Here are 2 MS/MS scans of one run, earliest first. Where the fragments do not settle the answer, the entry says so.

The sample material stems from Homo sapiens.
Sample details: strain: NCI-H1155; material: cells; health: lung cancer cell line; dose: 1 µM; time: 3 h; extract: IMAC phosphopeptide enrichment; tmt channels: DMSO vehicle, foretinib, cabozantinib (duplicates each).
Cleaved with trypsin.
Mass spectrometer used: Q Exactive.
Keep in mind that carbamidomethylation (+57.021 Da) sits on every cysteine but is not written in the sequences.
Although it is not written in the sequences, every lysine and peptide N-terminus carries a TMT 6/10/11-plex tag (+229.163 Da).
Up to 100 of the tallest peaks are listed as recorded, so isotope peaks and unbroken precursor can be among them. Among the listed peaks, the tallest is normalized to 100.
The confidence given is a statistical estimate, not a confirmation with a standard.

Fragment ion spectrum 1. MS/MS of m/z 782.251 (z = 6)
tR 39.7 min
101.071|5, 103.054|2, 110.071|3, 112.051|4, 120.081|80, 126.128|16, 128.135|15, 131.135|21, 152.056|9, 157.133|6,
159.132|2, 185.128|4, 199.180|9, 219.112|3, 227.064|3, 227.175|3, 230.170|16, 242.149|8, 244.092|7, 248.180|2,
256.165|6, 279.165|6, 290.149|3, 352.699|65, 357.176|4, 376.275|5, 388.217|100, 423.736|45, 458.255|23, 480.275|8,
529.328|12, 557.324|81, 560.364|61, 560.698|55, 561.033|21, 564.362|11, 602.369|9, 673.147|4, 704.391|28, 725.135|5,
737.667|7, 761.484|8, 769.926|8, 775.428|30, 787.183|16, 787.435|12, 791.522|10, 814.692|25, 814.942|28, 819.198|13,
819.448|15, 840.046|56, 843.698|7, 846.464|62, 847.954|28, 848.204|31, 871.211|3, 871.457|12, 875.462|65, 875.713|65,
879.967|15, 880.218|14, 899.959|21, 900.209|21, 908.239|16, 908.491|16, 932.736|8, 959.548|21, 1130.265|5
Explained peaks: 376.275 (y1+); 602.369 (y3+); 564.362 (y6++); 791.522 (y8++); 840.046 (y9++); 560.364 (y9+++); 725.135 (y11+++); 458.255 (b3+); 557.324 (b4+); 704.391 (b5+); 775.428 (b6+); 846.464 (b7+); 959.548 (b8+); 529.328 (a4+); 256.165 (internal AAL); 290.149 (internal FAA); 357.176 (internal IQD); 101.071 (immonium Q); 110.071 (immonium H); 120.081 (immonium F); 230.170 (cleaved tag); 126.128 (tag reporter); 128.135 (tag reporter); 131.135 (tag reporter); 560.698 (y9+++ isotope); 561.033 (y9+++ 2nd isotope)
Best match: GGNVFAALIQDQS(ph)EEEEEEEKHPPKPAKPEK via the M+2 peak
Confidence: leaning, 80%
Measured neutral mass: 4687.462 Da (M+2 peak)

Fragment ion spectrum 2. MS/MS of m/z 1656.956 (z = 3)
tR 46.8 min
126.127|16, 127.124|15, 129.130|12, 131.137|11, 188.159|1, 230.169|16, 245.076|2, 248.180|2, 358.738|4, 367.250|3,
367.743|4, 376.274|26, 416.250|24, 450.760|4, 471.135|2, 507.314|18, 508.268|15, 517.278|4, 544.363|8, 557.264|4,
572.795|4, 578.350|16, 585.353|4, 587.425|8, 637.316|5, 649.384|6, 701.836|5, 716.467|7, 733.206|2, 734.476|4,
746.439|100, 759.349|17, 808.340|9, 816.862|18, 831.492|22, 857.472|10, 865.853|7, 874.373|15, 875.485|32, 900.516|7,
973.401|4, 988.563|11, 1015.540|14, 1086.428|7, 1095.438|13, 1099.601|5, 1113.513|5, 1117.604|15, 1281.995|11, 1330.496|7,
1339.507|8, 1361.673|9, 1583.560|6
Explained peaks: 376.274 (y1+); 507.314 (y2+); 578.350 (y3+); 649.384 (y4+); 746.439 (y5+); 875.485 (y6+); 988.563 (y7+); 1117.604 (y8+); 1361.673 (y10+); 587.425 (b1+); 716.467 (b2+); 358.738 (b2++); 831.492 (b3+); 416.250 (b3++); 1113.513 (b5+); 557.264 (b5++); 808.340 (b9++); 865.853 (b10++); 857.472 (y6-H2O+); 1099.601 (y8-H2O+); 900.516 (b4-H3PO4+); 450.760 (b4-H3PO4++); 1015.540 (b5-H3PO4+); 508.268 (b5-H3PO4++); 572.795 (b6-H3PO4++); 637.316 (b7-H3PO4++); 701.836 (b8-H3PO4++); 759.349 (b9-H3PO4++); 816.862 (b10-H3PO4++); 874.373 (b11-H3PO4++); 245.076 (internal ED); 230.169 (cleaved tag); 126.127 (tag reporter); 127.124 (tag reporter); 129.130 (tag reporter); 131.137 (tag reporter)
Best match: KEDS(ph)DEEEDDDS(ph)EEDEEDDEDEDEDEDEIEPAAMK via the M+2 peak
Confidence: confident, 99%
Intensity explained: 85% | Measured neutral mass: 4967.846 Da (M+2 peak)